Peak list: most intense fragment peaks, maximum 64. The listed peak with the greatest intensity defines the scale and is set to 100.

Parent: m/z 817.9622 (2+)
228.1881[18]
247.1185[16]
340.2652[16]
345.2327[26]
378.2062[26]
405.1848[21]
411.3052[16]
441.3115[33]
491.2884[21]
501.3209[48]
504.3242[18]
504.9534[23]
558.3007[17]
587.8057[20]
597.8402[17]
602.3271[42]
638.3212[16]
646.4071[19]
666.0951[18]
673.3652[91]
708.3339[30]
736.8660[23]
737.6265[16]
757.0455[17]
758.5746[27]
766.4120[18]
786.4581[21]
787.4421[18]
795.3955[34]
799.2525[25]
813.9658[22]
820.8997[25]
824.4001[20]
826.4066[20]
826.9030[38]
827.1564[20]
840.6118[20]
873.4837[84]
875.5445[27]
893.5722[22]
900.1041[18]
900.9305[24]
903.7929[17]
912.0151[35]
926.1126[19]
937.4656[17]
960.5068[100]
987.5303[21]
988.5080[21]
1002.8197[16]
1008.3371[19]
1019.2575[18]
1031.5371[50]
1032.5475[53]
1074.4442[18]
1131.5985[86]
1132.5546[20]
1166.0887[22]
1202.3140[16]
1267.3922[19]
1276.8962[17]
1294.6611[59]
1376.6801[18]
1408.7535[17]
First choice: LLIYTASSLASGVPSR (secure, 99%)
Modified residues: none | Formula: C73H123N19O23 | Theoretical neutral mass: 1633.9039 Da | Precursor mass error: +3.6 ppm | Explained intensity: 29% | Cleavages seen: 8 of 15 | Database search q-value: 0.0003 | Order taken from the database: Y4-T5, S11-R16
Fragment matches:
ion	m/z
y10	960.5068
y7	673.3652
y9	873.4837
y11 isotope	1032.5475
y11	1031.5371
y6	602.3271
int. IYT	378.2062
y8	786.4581
int. LIYT	491.2884
y14	1408.7535
b3	340.2652

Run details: Peptides were produced with trypsin as the protease.